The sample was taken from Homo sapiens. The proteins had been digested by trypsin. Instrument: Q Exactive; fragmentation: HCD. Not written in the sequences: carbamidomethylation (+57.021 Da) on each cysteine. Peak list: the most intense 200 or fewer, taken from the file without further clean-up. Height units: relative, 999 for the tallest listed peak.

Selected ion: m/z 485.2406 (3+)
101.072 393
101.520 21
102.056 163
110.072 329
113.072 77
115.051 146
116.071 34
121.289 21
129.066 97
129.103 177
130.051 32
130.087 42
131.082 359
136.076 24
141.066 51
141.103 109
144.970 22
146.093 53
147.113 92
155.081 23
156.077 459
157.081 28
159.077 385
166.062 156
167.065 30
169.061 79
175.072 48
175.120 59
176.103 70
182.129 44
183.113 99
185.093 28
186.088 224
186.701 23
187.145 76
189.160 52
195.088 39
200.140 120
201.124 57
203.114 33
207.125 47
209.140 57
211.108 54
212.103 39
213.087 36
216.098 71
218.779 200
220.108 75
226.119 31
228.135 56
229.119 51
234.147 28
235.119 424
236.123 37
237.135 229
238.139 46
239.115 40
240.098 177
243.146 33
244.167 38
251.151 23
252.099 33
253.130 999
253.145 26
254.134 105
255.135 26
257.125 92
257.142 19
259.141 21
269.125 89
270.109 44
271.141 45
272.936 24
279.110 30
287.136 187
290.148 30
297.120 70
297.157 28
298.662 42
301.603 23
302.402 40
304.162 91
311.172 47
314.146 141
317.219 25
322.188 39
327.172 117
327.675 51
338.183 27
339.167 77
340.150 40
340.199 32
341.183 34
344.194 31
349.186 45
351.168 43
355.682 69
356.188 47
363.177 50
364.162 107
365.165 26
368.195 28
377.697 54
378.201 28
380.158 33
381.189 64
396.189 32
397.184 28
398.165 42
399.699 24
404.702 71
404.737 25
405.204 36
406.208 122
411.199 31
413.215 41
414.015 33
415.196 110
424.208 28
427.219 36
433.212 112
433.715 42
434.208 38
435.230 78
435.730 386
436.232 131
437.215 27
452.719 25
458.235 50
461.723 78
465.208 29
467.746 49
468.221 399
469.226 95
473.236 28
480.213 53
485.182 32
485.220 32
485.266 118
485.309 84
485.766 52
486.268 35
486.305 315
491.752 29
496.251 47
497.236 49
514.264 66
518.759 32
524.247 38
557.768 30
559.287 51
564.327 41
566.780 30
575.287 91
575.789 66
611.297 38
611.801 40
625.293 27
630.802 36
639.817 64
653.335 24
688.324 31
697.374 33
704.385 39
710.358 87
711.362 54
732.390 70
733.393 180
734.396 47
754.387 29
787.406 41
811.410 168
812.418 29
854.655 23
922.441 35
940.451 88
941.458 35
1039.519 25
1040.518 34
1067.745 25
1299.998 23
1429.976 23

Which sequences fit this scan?
  TGQQVETK(gg)SQPH - 0.99

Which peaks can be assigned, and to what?
immonium Q at 101.072 | immonium E at 102.056 | immonium H at 110.072 | a2+ at 131.082 | b2-H2O+ at 141.066 | y1+ at 156.077 | y1+ isotope at 157.081 | b2+ at 159.077 | int(GQ) at 186.088 | int(QV-CO) at 200.140 | int(VE-CO) at 201.124 | int(VE-H2O) at 211.108 | int(SQ) at 216.098 | int(QP) at 226.119 | int(QV) at 228.135 | int(VE) at 229.119 | y2-H2O+ at 235.119 | y2-H2O+ isotope at 236.123 | y2+ at 253.130 | y2+ isotope at 254.134 | y2+ 2nd isotope at 255.135 | int(QQ) at 257.125 | a3+ at 259.141 | b3-H2O+ at 269.125 | b3-NH3+ at 270.109 | b3+ at 287.136 | int(GQQ) at 314.146 | int(TK(gg)) at 344.194 | y5++ at 355.682 | y3-H2O+ at 363.177 | y3-NH3+ at 364.162 | y3-NH3+ isotope at 365.165 | y3+ at 381.189 | b4-H2O+ at 397.184 | b4-NH3+ at 398.165 | y6++ at 406.208 | int(GQQV) at 413.215 | b4+ at 415.196 | int(K(gg)SQ) at 458.235 | y7-H2O++ at 461.723 | y4+ at 468.221 | y4+ isotope at 469.226 | int(ETK(gg)) at 473.236 | a5+ at 486.268 | b5-H2O+ at 496.251 | b5-NH3+ at 497.236 | b5+ at 514.264 | int(TK(gg)SQ) at 559.287 | y9-H2O++ at 575.287 | y9-H2O++ isotope at 575.789 | b6-H2O+ at 625.293 | y5+ at 710.358 | y5+ isotope at 711.362 | y6+ at 811.410 | y6+ isotope at 812.418 | y7-H2O+ at 922.441 | y7+ at 940.451 | y7+ isotope at 941.458 | y8+ at 1039.519

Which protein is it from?
Sickle tail protein homolog (KIAA1217, Q5T5P2), residues 1513 to 1524.

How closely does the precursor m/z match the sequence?
Expected m/z 485.2392; deviation +2.9 ppm.

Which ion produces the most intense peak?
Identity of m/z 253.130: y2+ - the last 2 residues (PH), charge 1+.